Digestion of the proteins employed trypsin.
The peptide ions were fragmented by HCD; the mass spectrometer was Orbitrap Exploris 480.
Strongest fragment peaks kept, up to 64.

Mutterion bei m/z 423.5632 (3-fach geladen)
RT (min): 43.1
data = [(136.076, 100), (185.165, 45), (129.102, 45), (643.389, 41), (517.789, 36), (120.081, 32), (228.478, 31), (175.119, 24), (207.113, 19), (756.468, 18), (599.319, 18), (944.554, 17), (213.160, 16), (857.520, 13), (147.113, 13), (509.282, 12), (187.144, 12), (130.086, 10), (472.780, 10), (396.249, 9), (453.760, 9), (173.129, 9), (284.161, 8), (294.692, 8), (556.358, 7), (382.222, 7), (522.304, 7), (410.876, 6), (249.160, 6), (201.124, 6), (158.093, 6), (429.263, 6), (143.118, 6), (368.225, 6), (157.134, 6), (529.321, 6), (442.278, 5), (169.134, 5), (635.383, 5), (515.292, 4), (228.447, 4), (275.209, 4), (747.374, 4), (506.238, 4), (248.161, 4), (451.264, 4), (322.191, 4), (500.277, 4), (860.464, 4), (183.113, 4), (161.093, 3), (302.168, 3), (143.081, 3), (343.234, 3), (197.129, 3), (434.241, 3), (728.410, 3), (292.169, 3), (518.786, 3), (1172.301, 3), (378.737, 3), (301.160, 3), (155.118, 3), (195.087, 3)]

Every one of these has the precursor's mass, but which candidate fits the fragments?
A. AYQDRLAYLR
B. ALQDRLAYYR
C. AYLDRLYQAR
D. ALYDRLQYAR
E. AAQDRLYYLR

A; AYQDRLAYLR. Matched fragment ions of the b and y series: 9 for A, 2 for B, 3 for C, 3 for D and 4 for E.

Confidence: very high
Identified fragments: imm Y = 136.076, y1-NH3 = 158.093, y1 = 175.119, a2 = 207.113, y6++ = 396.249, y3-NH3 = 434.241, y3 = 451.264, y7++ = 453.760, y8-NH3++ = 509.282, y8++ = 517.789, y4 = 522.304, y9++ = 599.319, y5 = 635.383, b6 = 747.374
Further peaks fit a co-eluting peptide: LVLSTLSGRPVK (3+, m/z 423.93): y1 = 147.113, b2 = 213.160, y3 = 343.234, y5 = 556.358, y6 = 643.389, y7 = 756.468, y8 = 857.520, y9 = 944.554